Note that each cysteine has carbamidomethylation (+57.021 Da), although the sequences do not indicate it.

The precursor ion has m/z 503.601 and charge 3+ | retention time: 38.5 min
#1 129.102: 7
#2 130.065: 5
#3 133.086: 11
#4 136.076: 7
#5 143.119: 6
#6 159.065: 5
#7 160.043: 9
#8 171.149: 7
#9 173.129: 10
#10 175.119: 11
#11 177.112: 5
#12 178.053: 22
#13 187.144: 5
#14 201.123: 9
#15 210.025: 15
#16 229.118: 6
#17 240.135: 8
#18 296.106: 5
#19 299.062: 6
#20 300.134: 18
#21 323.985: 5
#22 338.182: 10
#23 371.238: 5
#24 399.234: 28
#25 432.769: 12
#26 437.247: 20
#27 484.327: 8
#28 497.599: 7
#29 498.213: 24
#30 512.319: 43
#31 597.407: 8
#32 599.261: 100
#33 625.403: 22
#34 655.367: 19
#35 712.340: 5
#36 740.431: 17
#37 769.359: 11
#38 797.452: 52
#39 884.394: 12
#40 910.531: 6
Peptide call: RIELLDGITCYR [secure, 99%]
Mods: only the fixed ones
Theoretical neutral mass: 1507.7817 Da
Intensity explained: 67%
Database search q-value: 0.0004
Protein: Large ribosomal subunit protein uL6 (rpl9, Q54XI5)
Location: 123-134
Organism: Dictyostelium discoideum
Precursor neutral mass: 1507.781 Da
Stretches of unproven order: R1-E3
Explained peaks:
#1 129.102: 7 none
#2 130.065: 5 none
#3 133.086: 11 none
#4 136.076: 7 imm(Y)
#5 143.119: 6 none
#6 159.065: 5 none
#7 160.043: 9 none
#8 171.149: 7 none
#9 173.129: 10 none
#10 175.119: 11 y1
#11 177.112: 5 none
#12 178.053: 22 none
#13 187.144: 5 none
#14 201.123: 9 int. LD-CO
#15 210.025: 15 none
#16 229.118: 6 int. LD
#17 240.135: 8 none
#18 296.106: 5 none
#19 299.062: 6 none
#20 300.134: 18 y4++
#21 323.985: 5 none
#22 338.182: 10 y2
#23 371.238: 5 a3
#24 399.234: 28 b3
#25 432.769: 12 none
#26 437.247: 20 none
#27 484.327: 8 a4
#28 497.599: 7 precursor-H2O+++
#29 498.213: 24 y3
#30 512.319: 43 b4
#31 597.407: 8 a5
#32 599.261: 100 y4
#33 625.403: 22 b5
#34 655.367: 19 none
#35 712.340: 5 y5
#36 740.431: 17 b6
#37 769.359: 11 none
#38 797.452: 52 b7
#39 884.394: 12 y7
#40 910.531: 6 b8

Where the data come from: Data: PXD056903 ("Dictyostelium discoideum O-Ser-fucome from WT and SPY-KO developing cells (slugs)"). Species: Dictyostelium discoideum. Conditions of this sample: strain: AX3; genotype: wild type; treatment: immunoprecipitation with anti-O-Ser-fucose antibody; extract: anti-FOS immunoprecipitate. Digestion enzyme: trypsin. Instrument and fragmentation method: Q Exactive Plus, HCD.